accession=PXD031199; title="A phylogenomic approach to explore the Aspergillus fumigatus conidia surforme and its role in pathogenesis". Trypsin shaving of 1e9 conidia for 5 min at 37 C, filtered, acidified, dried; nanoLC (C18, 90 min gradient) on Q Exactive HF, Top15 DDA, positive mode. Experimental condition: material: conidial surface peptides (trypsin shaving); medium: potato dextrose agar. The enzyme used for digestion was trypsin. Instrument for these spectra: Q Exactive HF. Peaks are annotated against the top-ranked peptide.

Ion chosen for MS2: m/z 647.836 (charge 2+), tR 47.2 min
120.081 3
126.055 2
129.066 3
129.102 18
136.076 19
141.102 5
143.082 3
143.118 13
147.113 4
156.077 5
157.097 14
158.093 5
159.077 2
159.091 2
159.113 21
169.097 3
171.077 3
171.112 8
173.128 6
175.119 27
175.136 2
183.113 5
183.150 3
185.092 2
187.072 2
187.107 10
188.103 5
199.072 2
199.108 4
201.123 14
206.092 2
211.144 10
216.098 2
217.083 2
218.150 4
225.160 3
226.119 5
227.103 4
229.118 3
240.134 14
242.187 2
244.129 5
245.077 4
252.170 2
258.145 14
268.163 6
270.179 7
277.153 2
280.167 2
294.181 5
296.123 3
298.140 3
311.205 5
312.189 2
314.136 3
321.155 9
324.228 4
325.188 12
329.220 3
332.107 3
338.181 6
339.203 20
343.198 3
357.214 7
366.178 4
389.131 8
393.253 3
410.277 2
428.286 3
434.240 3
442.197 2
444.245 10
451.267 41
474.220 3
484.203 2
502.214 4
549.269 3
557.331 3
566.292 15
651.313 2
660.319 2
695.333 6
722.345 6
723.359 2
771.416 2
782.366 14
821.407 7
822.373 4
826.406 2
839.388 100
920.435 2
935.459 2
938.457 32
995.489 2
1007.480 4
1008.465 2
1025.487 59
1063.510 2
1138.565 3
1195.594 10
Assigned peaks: 175.119 [y1 +R], 338.181 [y2 +Y], 451.267 [y3 +L], 566.292 [y4 +D], 695.333 [y5 +E], 782.366 [y6 +S], 839.388 [y7 +G], 938.457 [y8 +V], 1025.487 [y9 +S], 1138.565 [y10 +I], 1195.594 [y11 +G], 157.097 [b2 +VG], 270.179 [b3 +I], 357.214 [b4 +S], 158.093 [y1-NH3], 321.155 [y2-NH3], 434.240 [y3-NH3], 549.269 [y4-NH3], 920.435 [y8-H2O], 1007.480 [y9-H2O], 1008.465 [y9-NH3], 252.170 [b3-H2O], 339.203 [b4-H2O], 129.102 [a2], 242.187 [a3], 329.220 [a4], 143.118 [int(GI-CO)], 159.113 [int(SV-CO)], 169.097 [int(SV-H2O)], 171.112 [int(GI)], 173.128 [int(IS-CO)], 183.113 [int(IS-H2O)], 187.107 [int(SV)], 199.072 [int(SE-H2O)], 201.123 [int(IS)], 217.083 [int(SE)], 226.119 [int(SVG-H2O)], 229.118 [int(DL)], 240.134 [int(GIS-H2O)], 244.129 [int(SVG)], 245.077 [int(ED)], 258.145 [int(GIS)], 277.153 [int(LY)], 332.107 [int(SED)], 389.131 [int(GSED)], 136.076 [imm Y]
Best candidate: VGISVGSEDLYR - secure
Modified residues: none; Elemental formula: C56H91N15O20; Intensity explained: 75%; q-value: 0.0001; Neutral mass: 1293.657 Da; Termini: one end was not made by the enzyme; Residues whose order the peaks leave open: none